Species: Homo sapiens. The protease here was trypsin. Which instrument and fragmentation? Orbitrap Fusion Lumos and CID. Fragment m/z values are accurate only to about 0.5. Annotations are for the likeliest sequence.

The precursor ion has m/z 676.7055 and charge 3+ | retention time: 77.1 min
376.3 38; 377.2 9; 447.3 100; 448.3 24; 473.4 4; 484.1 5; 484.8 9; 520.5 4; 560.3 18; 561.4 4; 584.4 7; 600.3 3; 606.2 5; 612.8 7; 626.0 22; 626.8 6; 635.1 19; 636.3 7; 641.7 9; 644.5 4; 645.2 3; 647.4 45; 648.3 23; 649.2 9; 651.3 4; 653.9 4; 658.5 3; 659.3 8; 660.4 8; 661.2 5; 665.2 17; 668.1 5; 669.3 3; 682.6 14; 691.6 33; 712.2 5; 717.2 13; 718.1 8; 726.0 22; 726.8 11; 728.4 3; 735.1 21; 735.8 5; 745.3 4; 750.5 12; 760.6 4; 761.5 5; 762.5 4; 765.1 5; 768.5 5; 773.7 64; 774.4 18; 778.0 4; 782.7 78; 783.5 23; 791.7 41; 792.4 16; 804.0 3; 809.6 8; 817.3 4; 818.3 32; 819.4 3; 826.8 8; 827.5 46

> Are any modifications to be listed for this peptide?
Yes. Mods: a TMT 6/10/11-plex tag on K16.

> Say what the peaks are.
ion	m/z
y1 +K(+229.16)	376.3
y2 +A	447.3
y3 +I	560.3
y4 +S	647.4
y5 +I	760.6
b6	651.3
b11++	635.1
b12++ +I	691.6
b13++ +S	735.1
b14++ +I	791.7
b15++ +A	826.8
b11-H2O++	626.0
b13-H2O++	726.0
y1 M+1	377.2
y2 M+1	448.3
y3 M+1	561.4
y4 M+1	648.3

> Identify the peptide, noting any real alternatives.
1) TAIHEVMEQQTISIAK(+229.16), 99%

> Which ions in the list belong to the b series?
b6, b11, b12, b13, b14 and b15.

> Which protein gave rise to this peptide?
DNA replication licensing factor MCM7 (MCM7, P33993), residues 456 to 471.

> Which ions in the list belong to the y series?
y1, y2, y3, y4 and y5.

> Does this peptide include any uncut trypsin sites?
None.